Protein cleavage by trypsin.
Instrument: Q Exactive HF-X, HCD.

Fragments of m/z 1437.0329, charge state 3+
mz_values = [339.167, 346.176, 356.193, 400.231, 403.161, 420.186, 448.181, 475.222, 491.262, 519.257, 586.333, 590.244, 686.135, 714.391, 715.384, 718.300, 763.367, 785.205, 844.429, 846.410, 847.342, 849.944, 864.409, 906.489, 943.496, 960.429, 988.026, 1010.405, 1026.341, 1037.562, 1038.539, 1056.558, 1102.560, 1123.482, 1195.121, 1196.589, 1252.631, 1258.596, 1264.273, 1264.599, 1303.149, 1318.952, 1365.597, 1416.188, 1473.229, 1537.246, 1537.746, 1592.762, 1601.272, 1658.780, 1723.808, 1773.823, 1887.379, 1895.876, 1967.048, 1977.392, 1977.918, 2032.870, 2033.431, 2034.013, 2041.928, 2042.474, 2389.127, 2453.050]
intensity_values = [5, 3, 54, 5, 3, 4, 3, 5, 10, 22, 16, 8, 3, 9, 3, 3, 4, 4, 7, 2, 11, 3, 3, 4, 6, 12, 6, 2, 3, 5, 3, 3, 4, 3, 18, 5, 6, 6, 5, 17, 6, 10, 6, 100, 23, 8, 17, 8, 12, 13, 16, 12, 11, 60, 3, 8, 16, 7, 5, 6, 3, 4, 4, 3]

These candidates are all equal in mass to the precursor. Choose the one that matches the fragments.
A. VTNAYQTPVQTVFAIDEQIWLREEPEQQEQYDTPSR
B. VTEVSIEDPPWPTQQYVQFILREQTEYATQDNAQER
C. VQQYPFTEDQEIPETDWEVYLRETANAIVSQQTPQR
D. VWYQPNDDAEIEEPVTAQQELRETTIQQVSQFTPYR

C, which is VQQYPFTEDQEIPETDWEVYLRETANAIVSQQTPQR.

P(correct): 0.99
Ion assignments: b3-NH3 at 339.17 | int PFT at 346.18 | b3 at 356.19 | y3 at 400.23 | int TDW at 403.16 | int QQY at 420.19 | a4 at 491.26 | b4 at 519.26 | int PFTED at 590.24 | int PFTEDQ at 718.30 | b6 at 763.37 | y7 at 844.43 | b7-H2O at 846.41 | y15²⁺ at 849.94 | b7 at 864.41 | y16²⁺ at 906.49 | y8 at 943.50 | y17²⁺ at 988.03 | y18²⁺ at 1037.56 | y20²⁺ at 1195.12 | y21²⁺ at 1252.63 | y22²⁺ at 1303.15 | b11 at 1365.60 | y24²⁺ at 1416.19 | y26²⁺ at 1537.25 | y26²⁺ iso1 at 1537.75 | y27-NH3²⁺ at 1592.76 | y27²⁺ at 1601.27 | y28²⁺ at 1658.78 | y30²⁺ at 1773.82 | y32-NH3²⁺ at 1887.38 | y32²⁺ at 1895.88